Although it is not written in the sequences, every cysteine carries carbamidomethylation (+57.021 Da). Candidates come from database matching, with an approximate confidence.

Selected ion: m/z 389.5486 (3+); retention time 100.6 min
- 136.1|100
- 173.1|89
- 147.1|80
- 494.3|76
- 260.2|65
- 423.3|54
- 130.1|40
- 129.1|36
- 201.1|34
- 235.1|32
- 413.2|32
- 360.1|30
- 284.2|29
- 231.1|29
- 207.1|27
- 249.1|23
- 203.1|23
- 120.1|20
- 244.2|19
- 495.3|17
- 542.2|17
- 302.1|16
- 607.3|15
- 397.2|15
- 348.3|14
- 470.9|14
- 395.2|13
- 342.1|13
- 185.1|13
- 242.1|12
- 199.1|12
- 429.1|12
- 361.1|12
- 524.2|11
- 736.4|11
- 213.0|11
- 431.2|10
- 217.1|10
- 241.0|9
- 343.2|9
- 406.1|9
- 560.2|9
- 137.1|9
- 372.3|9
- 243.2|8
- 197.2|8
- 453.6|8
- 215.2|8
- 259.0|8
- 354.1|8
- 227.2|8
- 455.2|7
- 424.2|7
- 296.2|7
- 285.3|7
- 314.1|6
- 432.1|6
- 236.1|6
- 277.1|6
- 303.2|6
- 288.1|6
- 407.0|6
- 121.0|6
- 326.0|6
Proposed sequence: SLTEELAYLK [very high]
Mods: none; Elemental formula: C53H87N11O18; Error: +0.8 ppm; Taxon: Homo sapiens; Specificity: one end was not made by the enzyme; Order not fixed by the main ion series: S1-L2
Peaks accounted for:
- imm(Y), 136.1
- a2, 173.1
- y1, 147.1
- y4, 494.3
- y2, 260.2
- y3, 423.3
- y1-18, 129.1
- b2, 201.1
- b4-18, 413.2
- b3-18, 284.2
- y4 M+1, 495.3
- b3, 302.1
- y5, 607.3
- y6, 736.4
- b4, 431.2
- b5, 560.2

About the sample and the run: Sampled organism(s): Homo sapiens. Digestion: trypsin. Spectra from Orbitrap Fusion, fragmentation method HCD. Fragment tolerance: 0.5 m/z.